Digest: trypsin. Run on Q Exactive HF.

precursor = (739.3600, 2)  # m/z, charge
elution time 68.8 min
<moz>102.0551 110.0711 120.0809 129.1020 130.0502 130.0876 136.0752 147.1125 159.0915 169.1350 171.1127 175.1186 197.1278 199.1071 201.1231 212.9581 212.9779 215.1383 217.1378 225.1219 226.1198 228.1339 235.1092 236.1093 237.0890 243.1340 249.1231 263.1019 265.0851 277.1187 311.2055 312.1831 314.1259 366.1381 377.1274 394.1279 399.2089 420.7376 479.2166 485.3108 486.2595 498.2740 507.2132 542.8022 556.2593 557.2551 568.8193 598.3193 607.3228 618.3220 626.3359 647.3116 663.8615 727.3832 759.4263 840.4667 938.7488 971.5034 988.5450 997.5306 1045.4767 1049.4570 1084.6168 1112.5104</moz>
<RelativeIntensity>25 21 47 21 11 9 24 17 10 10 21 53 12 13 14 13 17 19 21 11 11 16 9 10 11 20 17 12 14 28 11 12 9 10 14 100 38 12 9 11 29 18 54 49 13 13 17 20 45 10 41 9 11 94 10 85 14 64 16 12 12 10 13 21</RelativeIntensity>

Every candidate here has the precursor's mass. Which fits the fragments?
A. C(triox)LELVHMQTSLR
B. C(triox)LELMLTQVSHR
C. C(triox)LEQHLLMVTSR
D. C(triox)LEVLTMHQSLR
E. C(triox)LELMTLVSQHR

Final answer: B, C(triox)LELMLTQVSHR.

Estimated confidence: fairly confident
Peak labels: E immonium = 102.0551, H immonium = 110.0711, y1 = 175.1186, int LT-18 = 197.1278, int LT = 215.1383, int LE-18 = 225.1219, int QV = 228.1339, a2 = 237.0890, int LE = 243.1340, b2 = 265.0851, b3 = 394.1279, y3 = 399.2089, y7(2+) = 420.7376, a4 = 479.2166, y8(2+) = 486.2595, y4 = 498.2740, b4 = 507.2132, y9(2+) = 542.8022, y10-18(2+) = 598.3193, y10(2+) = 607.3228, y5 = 626.3359, y11(2+) = 663.8615, y6 = 727.3832, y7 = 840.4667, y8 = 971.5034